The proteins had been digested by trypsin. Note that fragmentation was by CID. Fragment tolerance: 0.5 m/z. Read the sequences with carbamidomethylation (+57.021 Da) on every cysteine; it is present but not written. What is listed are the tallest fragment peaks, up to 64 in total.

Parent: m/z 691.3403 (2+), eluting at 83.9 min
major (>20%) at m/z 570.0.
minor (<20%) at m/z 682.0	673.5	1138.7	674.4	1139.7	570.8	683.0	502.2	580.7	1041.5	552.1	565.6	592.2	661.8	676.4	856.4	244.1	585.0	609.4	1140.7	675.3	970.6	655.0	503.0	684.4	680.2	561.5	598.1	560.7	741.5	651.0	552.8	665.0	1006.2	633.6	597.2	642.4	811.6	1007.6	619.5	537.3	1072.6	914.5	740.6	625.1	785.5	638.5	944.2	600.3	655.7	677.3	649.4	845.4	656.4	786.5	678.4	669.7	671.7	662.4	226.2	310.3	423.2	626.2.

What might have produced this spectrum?
DQPQQTFNIYK [firm]

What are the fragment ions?
| m/z | ion |
|---|---|
| 310.3 | y2 |
| 423.2 | y3 |
| 537.3 | y4 |
| 684.4 | y5 |
| 785.5 | y6 |
| 1041.5 | y8 |
| 1138.7 | y9 |
| 570.0 | y9++ |
| 244.1 | b2 |
| 597.2 | b5 |
| 845.4 | b7 |
| 1072.6 | b9 |
| 226.2 | b2-H2O |
| 682.0 | precursor-H2O++ |
| 1139.7 | y9 isotope |

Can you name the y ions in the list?
y2, y3, y4, y5, y6, y8 and y9.

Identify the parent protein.
Stabilin-1 (STAB1, Q9NY15), residues 467 to 477.